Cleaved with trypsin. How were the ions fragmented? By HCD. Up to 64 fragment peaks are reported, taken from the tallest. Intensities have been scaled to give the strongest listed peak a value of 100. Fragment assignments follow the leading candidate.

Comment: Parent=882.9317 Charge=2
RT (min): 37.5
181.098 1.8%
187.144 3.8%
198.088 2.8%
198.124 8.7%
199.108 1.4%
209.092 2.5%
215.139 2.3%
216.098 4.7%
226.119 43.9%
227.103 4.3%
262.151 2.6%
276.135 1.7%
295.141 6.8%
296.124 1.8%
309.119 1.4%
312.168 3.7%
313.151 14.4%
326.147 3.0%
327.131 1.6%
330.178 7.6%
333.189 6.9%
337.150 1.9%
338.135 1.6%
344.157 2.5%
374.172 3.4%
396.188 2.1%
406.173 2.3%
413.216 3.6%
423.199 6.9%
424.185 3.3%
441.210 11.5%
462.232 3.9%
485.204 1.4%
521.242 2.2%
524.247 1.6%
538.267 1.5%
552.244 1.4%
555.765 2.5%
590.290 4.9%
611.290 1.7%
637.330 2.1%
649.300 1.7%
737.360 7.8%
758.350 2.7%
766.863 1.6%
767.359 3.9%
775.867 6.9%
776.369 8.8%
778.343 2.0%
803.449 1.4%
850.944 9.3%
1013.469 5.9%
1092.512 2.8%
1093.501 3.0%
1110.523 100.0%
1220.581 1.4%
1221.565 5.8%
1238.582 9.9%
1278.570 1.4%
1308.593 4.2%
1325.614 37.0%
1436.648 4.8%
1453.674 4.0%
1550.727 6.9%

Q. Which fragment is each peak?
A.
int. TP-18 181.10
a2 187.14
int. QS-18 198.09
int. PQ-28 198.12
int. TP 199.11
int. PE-18 209.09
b2 215.14
int. QS 216.10
int. PQ 226.12
int. PE 227.10
y2 262.15
int. FQ 276.14
int. PQS-18 295.14
int. PQS 313.15
int. QSQ-18 326.15
y3 333.19
int. QSQ 344.16
int. PEF 374.17
int. EFF 424.19
int. PQSQ 441.21
y4 462.23
int. PEFF 521.24
int. PQSQP 538.27
int. EFFQ 552.24
y9^2 555.77
y5 590.29
b6-18 637.33
int. PEFFQ 649.30
y6 737.36
y13-18^2 766.86
y13-17^2 767.36
y13^2 775.87
y13^2 iso1 776.37
int. PEFFQE 778.34
y8 1013.47
y9-18 1092.51
y9-17 1093.50
y9 1110.52
y10-18 1220.58
y10-17 1221.57
y10 1238.58
y11-17 1308.59
y11 1325.61
y12-17 1436.65
y12 1453.67
y13 1550.73

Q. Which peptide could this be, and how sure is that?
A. LTPQSQPEFFQEASR (confidence 99%)

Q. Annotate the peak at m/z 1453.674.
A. The signal at m/z 1453.674 is annotated y12: the last 12 residues (QSQPEFFQEASR), charge 1+.

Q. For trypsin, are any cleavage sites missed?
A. Count: 0.